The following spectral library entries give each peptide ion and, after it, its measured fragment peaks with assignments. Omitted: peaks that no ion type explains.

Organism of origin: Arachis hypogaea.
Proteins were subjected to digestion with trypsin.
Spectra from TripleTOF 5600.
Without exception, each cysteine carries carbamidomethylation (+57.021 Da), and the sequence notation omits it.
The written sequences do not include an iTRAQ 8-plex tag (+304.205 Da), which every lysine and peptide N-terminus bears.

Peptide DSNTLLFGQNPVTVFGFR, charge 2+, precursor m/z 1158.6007
175.119	32	y1
379.212	26	y3
420.237	100	b1
526.281	45	y4
621.320	36	b3
625.354	17	y5
722.365	25	b4
726.393	20	y6
835.445	37	b5
922.531	25	y8
948.524	31	b6
1036.546	19	y9
1095.618	25	b7
1149.630	15	precursor-18^2+
1164.618	16	y10
1221.618	58	y11
1280.688	16	b9
1368.717	66	y12
1394.703	26	b10
1481.797	31	y13
Match confidence: 0.99

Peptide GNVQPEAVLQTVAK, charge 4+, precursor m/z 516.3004
101.072	5	immonium Q
199.109	10	int(PE-28)
201.088	3	int(EA)
227.103	27	int(PE)
228.134	2	int(VQ)
298.141	35	int(PEA)
300.153	3	int(EAV)
305.212	6	tag ion
325.186	2	int(VQP)
362.233	20	b1
397.210	14	int(PEAV)
448.278	11	a2
451.314	21	y1
476.275	100	b2
510.289	4	int(PEAVL)
522.352	37	y2
547.345	13	a3
575.344	29	b3
621.417	6	y3
638.351	2	int(PEAVLQ)
685.388	2	b4-18
703.403	31	b4
722.471	9	y4
929.494	2	b6
963.612	3	y6
1000.523	6	b7
1099.607	2	b8
Match confidence: 0.99

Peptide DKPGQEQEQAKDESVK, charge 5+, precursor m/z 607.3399
102.055	5	immonium E
155.081	8	int(PG)
240.098	21	int(QE-18)
258.107	10	int(QE)
305.211	33	tag ion
412.180	15	int(PGQE)
420.237	100	b1
451.310	72	y1
548.329	19	int(KD)
550.386	11	y2
637.418	21	y3
748.429	13	y8-17^2+
824.537	14	a2
852.534	97	b2
881.484	10	y5
1006.606	12	b4
1106.673	12	a5
1134.665	24	b5
1263.705	22	b6
1313.770	11	y6
1384.821	15	y7
1391.763	17	b7
1512.863	7	y8
1520.816	11	b8
1641.917	8	y9
1648.862	5	b9
Match confidence: 0.99

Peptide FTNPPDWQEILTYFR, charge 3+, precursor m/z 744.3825
136.075	49	immonium Y
159.092	99	immonium W
175.117	83	y1
305.207	29	tag ion
310.135	35	int(PPD)
424.277	25	a1
452.271	31	b1
485.258	26	y3
586.308	26	y4
624.268	24	int(PPDWQ)
667.361	100	b3
812.455	37	y6
923.484	26	y7-18
941.522	57	y7
976.494	26	b6
1255.629	27	y9
Match confidence: 0.99